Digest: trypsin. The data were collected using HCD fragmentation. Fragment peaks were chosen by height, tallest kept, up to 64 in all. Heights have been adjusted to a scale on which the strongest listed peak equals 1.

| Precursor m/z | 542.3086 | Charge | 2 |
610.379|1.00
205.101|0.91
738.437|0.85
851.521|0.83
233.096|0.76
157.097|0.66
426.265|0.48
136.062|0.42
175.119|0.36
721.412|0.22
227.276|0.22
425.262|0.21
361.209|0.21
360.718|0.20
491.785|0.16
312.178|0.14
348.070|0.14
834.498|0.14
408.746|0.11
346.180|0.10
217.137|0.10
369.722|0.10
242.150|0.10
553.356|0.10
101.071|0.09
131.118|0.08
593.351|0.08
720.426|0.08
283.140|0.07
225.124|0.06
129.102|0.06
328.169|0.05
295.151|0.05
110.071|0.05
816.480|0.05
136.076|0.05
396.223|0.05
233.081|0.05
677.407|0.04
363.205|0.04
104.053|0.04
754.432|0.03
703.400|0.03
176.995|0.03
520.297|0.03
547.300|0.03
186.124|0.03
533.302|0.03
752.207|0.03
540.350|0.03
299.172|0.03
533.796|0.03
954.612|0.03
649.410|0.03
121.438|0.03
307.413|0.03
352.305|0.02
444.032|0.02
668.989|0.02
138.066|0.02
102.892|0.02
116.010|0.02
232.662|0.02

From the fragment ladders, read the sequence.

Taking the precursor at m/z 542.3086 with its charge of 2+, we get a neutral mass of 1082.603 Da.

From the C-terminus, the y series, with water plus one proton (19.018) as its origin:
y1 175.119: +156.101 = R
y2 312.178: +137.059 = H
y3 425.262: +113.084 = L/I
y4 553.356: +128.094 = K
y5 610.379: +57.023 = G
y6 738.437: +128.058 = Q
y7 851.521: +113.084 = L/I
What is left from the last y ion to MH+: 232.09 = a gap consistent with M + T

b ladder, read from the N-terminal end, beginning with a proton (1.007):
b2 233.096: +232.089 = a gap consistent with M + T
b3 346.180: +113.084 = L/I

Result: (232.089 Da)LQGKLHR, incomplete where a mass is shown. L is written for L/I.

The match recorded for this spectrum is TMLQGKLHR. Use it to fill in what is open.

232.089 = TM (calculated 232.088)
Peptide mass: 1082.602 Da (calculated).

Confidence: 99%
Labelled peaks: y1 at 175.119; y2 at 312.178; y3 at 425.262; y4 at 553.356; y5 at 610.379; y6 at 738.437; y6 2+ at 369.722; y7 at 851.521; y7 2+ at 426.265; y8 2+ at 491.785; b2 at 233.096; b3 at 346.180; y2-NH3 at 295.151; y5-NH3 at 593.351; y6-NH3 at 721.412; y6-NH3 2+ at 361.209; y7-NH3 at 834.498; b3-H2O at 328.169; b7-H2O at 754.432; a2 at 205.101; p-H2O 2+ at 533.302; p-NH3 2+ at 533.796; internal-GK at 186.124; internal-LQ at 242.150; internal-LQG at 299.172; Q immonium at 101.071; M immonium at 104.053; H immonium at 110.071